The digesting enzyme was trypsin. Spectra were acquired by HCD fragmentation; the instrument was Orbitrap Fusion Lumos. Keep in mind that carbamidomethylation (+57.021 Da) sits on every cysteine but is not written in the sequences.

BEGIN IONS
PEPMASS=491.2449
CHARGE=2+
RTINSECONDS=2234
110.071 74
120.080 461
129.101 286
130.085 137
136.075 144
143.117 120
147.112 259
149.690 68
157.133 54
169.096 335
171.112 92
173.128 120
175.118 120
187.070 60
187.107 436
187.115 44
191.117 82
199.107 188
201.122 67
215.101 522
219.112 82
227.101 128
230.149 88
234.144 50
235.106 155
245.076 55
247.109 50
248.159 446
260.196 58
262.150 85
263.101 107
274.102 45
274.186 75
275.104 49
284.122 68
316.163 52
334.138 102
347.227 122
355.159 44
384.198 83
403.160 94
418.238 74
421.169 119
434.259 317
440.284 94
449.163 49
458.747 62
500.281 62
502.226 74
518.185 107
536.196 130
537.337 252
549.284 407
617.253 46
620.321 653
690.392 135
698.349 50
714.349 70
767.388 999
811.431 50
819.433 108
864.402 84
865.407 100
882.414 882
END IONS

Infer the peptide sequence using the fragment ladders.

The precursor has m/z 491.2449 and charge 2+, which gives a neutral mass of 980.475 Da.

The y ladder begins at 19.018 (water plus a proton) and is read from the C-terminus:
y1 147.112: +128.094 = K
y2 248.159: +101.047 = T
y3 347.227: +99.068 = V
y4 434.259: +87.032 = S
y5 549.284: +115.025 = D
y6 620.321: +71.037 = A
y7 767.388: +147.067 = F
y8 882.414: +115.026 = D
What remains between the final y ion and the whole peptide (MH+)? 99.07 = V

The peptide that matches is VDFADSVTK, with a calculated mass of 980.481 Da.

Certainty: almost certain, 99%
Marked peaks:
| m/z | ion |
|---|---|
| 147.112 | y1 |
| 248.159 | y2 |
| 347.227 | y3 |
| 434.259 | y4 |
| 549.284 | y5 |
| 620.321 | y6 |
| 767.388 | y7 |
| 384.198 | y7^2 |
| 882.414 | y8 |
| 215.101 | b2 |
| 129.101 | y1-H2O |
| 130.085 | y1-NH3 |
| 230.149 | y2-H2O |
| 864.402 | y8-H2O |
| 617.253 | b6-H2O |
| 187.107 | a2 |
| 173.128 | int. VT-CO |
| 187.070 | int. AD |
| 191.117 | int. FA-CO |
| 201.122 | int. VT |
| 219.112 | int. FA |
| 235.106 | int. DF-CO |
| 263.101 | int. DF |
| 274.102 | int. ADS |
| 334.138 | int. DFA |
| 421.169 | int. FADS |
| 449.163 | int. DFAD |
| 120.080 | imm(F) |